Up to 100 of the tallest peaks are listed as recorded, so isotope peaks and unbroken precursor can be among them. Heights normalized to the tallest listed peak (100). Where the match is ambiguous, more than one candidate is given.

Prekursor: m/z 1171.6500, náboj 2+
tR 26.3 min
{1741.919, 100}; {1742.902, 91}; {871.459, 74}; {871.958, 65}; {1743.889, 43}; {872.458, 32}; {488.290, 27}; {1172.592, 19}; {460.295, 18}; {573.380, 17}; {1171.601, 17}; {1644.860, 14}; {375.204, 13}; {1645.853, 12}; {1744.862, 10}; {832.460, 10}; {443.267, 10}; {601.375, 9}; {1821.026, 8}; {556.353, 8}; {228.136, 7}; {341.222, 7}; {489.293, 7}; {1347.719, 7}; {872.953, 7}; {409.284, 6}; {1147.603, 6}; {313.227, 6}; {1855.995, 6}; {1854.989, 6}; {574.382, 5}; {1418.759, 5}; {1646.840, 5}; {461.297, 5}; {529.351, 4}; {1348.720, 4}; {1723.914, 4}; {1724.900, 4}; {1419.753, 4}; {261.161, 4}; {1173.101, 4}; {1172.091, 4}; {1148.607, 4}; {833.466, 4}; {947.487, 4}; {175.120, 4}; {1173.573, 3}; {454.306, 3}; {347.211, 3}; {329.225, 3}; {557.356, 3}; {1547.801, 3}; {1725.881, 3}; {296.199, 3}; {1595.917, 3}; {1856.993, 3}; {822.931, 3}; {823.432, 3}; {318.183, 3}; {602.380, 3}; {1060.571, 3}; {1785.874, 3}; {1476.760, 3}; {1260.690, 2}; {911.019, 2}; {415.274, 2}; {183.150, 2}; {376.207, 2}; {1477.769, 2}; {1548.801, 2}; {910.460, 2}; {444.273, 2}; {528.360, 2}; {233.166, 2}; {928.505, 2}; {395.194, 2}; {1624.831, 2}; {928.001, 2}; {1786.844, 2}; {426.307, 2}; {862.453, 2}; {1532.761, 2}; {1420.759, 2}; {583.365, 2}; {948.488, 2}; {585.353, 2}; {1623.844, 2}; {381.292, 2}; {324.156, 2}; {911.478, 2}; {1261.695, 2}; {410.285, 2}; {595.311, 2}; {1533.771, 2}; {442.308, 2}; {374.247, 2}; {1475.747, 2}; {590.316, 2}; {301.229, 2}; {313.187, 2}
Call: LGGLFLPPEASLSLDSSEGLLAR, highly likely
PTMs: none
Monoisotopic mass: 2341.2529 Da
Share of listed intensity explained: 65%
From protein: Glycerol-3-phosphate acyltransferase 2, mitochondrial (GPAT2, Q6NUI2)
Location: 246-268
Protein's organism: Homo sapiens
Measured neutral mass: 2341.285 Da
Residues the ladder does not order: L1-G3, S16-E18, G19-A22
Peak assignments: 175.120 = y1, 228.136 = b3, 233.166 = internal LF-28, 261.161 = internal LF, 313.227 = a4, 318.183 = internal GLF, 324.156 = internal PPE, 341.222 = b4, 374.247 = internal LFL, 375.204 = internal GGLF, 376.207 = internal GGLF 13C, 395.194 = internal PPEA, 460.295 = a5, 461.297 = a5 13C, 488.290 = b5, 489.293 = b5 13C, 529.351 = y5, 573.380 = a6, 574.382 = a6 13C, 583.365 = b6-18, 595.311 = internal PPEASL, 601.375 = b6, 602.380 = b6 13C, 822.931 = y16(2+), 823.432 = y16(2+) 13C, 832.460 = y8, 833.466 = y8 13C, 862.453 = y17-18(2+), 871.459 = y17(2+), 871.958 = y17(2+) 13C, 872.458 = y17(2+) 13C2, 872.953 = y17(2+) 13C3, 928.001 = y18(2+), 928.505 = y18(2+) 13C, 947.487 = y9, 948.488 = y9 13C, 1060.571 = y10, 1147.603 = y11, 1148.607 = y11 13C, 1260.690 = y12, 1261.695 = y12 13C, 1347.719 = y13, 1348.720 = y13 13C, 1418.759 = y14, 1419.753 = y14 13C, 1420.759 = y14 13C2, 1547.801 = y15, 1548.801 = y15 13C, 1644.860 = y16, 1645.853 = y16 13C, 1723.914 = y17-18, 1741.919 = y17, 1854.989 = y18, 1855.995 = y18 13C, 1856.993 = y18 13C2

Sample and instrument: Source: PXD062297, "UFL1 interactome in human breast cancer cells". The biological material was derived from Homo sapiens. Recorded for this sample: strain: MDA-MB-231; material: cells; genotype: stable expression of Flag-UFL1; treatment: MG132; anti-Flag pull-down of Flag-UFL1; time: 6 h MG132; extract: anti-Flag immunoprecipitate, in-gel tryptic digest. Cleaved with trypsin. The instrument in this experiment was Q Exactive; ions were fragmented by HCD.